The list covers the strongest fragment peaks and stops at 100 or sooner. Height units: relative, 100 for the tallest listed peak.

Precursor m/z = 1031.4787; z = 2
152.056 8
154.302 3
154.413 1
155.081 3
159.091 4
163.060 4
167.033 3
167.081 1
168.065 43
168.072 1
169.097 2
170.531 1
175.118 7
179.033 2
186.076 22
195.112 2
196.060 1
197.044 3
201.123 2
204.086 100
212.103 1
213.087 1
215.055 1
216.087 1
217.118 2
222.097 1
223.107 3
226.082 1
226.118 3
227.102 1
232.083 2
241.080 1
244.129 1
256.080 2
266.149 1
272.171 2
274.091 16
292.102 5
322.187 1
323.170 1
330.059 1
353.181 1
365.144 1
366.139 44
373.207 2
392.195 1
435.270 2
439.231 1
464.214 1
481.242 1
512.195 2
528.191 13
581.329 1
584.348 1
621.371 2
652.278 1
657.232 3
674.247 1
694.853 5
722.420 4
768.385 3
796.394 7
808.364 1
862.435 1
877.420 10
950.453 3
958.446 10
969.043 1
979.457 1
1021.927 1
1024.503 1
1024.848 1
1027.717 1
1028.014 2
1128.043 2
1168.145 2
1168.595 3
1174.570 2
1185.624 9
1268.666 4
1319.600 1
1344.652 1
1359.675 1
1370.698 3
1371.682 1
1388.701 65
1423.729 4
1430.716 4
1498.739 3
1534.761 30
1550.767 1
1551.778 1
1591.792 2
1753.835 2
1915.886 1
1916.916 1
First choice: SYNVTSVLFR carrying about 876 Da of N-glycan of unsettled composition (high)
Precursor neutral mass: 2060.943 Da
Fragment matches: oxonium HexNAc (204.086); Y1 (1388.701); oxonium HexHexNAc (366.139); oxonium HexNAc-2H2O (168.065); Y1+Fuc (1534.761); oxonium HexNAc-H2O (186.076); oxonium Hex2HexNAc (528.191); Y4++ (958.446); Y3++ (877.420); Y0 (1185.624); Y2++ (796.394); y1 (175.118); Y1++ (694.853); y6 (722.420); a2 (223.107); Y3 (1753.835); y3 (435.270); Y2 (1591.792); y5 (621.371); internal-VT (201.123); oxonium HexHexNAcFuc (512.195); b4 (464.214); b3 (365.144); Y4 (1915.886); y2 (322.187)

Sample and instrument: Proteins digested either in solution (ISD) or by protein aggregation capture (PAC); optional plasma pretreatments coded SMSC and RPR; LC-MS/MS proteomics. Digestion enzyme: trypsin. Fragment ions were generated by HCD.